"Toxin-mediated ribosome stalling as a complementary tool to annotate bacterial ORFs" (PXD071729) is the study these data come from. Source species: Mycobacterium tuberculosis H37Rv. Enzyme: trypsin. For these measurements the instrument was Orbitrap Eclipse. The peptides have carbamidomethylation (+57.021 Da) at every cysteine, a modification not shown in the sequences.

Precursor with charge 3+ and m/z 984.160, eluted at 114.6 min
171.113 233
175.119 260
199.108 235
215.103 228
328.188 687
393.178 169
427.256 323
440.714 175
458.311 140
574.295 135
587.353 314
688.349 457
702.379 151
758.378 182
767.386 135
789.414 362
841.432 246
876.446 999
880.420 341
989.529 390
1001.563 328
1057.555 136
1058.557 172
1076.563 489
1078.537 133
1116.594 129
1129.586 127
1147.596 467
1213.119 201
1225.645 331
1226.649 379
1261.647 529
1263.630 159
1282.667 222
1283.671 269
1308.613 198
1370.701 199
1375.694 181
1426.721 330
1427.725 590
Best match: (+42.01)-STPTPPALDRDDPLGLDASLSSDEIAVR - 99%
Modifications: acetylation on the N-terminus
Theoretical neutral mass: 2949.4567 Da
Bond coverage: 12 of 27
Protein's organism: Mycobacterium tuberculosis
Order not fixed by the main ion series: S1-T4, P6-D12, P13-D17, I25-V27
Identified fragments:
y1	175.12
y4	458.31
y5	587.35
y6	702.38
y7	789.41
y8	876.45
y9	989.53
y10	1076.56
y11	1147.60
y23++	1213.12
y24++	1261.65
b12	1308.61
y10-H2O	1058.56
y11-H2O	1129.59
internal LG	171.11
internal TP	199.11